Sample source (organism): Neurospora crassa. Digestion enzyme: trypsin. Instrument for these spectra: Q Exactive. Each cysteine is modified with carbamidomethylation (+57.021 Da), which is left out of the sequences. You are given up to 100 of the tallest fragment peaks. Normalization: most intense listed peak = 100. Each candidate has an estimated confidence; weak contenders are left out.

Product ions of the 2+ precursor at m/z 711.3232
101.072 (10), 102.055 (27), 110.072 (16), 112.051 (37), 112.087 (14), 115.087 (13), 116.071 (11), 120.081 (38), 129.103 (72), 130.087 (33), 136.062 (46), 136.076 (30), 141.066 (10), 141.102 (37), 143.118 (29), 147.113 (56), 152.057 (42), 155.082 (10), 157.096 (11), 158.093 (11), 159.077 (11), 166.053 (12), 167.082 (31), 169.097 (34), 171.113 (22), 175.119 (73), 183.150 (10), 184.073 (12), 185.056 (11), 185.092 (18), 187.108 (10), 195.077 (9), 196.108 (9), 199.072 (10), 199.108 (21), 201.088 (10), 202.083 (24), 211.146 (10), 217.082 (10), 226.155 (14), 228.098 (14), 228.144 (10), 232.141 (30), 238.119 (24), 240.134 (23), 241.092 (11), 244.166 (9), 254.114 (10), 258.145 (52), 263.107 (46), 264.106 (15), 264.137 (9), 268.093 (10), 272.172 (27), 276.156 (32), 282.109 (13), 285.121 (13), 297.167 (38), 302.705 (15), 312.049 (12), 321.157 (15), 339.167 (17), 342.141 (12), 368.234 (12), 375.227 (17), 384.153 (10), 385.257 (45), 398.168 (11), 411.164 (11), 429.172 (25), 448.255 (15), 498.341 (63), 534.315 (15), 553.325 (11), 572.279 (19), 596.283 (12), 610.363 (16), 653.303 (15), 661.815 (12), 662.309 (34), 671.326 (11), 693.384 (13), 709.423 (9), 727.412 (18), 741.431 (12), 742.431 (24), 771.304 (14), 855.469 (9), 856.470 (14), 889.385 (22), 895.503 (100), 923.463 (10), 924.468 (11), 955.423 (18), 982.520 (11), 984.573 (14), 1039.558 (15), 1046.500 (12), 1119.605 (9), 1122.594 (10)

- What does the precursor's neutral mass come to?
  1420.632 Da, i.e. (m/z − 1.00728) × 2.

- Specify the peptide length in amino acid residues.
  Its length is 13 residues.

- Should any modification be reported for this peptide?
  Yes. Modification list: phosphorylation on T3.

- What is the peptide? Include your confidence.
  SNT(+79.97)GSPANDLPLR (highly likely)

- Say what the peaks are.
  {"895.503": "y8", "175.119": "y1", "498.341": "y4", "385.257": "y3", "429.172": "b5-98", "202.083": "b2", "727.412": "y6", "1039.558": "y10", "448.255": "y8^2", "112.087": "immonium R-17", "285.121": "b3-98", "342.141": "b4-98", "368.234": "y3-17", "184.073": "b2-18", "158.093": "y1-17", "398.168": "PAND internal", "185.056": "b2-17", "1122.594": "y11-98"}